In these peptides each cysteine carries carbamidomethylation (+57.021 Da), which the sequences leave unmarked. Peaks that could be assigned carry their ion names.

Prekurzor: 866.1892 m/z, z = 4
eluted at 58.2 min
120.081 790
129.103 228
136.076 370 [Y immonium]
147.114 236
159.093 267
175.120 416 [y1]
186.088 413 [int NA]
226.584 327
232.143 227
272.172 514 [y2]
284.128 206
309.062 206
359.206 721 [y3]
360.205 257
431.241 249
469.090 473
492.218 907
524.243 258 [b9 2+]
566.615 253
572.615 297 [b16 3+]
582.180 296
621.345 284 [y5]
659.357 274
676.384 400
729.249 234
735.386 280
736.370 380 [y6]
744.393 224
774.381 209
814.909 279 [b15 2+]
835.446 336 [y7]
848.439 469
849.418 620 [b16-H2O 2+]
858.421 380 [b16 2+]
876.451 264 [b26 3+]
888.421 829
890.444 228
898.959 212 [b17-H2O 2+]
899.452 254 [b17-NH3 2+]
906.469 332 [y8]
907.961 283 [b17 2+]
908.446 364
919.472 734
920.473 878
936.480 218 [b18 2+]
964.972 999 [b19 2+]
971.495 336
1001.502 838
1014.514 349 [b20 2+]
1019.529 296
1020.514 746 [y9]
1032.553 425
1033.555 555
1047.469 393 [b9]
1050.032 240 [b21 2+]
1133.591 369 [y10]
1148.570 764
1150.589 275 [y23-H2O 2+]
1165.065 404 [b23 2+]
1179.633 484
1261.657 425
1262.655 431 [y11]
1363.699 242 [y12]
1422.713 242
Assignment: RSAEYMTHAPLGSLNSVGGVATEINAVN[Deamidated]YVSPR
Certainty: 95%
Other contenders: none
Modifications: deamidation on N28 | Calculated monoisotopic mass: 3460.7045 Da | Bonds covered: 18 of 32 | Organism: Arabidopsis thaliana | Measured neutral mass: 3460.728 Da

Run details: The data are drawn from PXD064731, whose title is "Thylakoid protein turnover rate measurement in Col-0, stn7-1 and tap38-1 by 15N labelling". The origin of the sample is Arabidopsis thaliana. Sample details: strain: Col-0; genotype: wild type; treatment: 15N metabolic labelling. The enzyme used for digestion was trypsin. Recorded with HCD fragmentation (instrument: Orbitrap Exploris 240).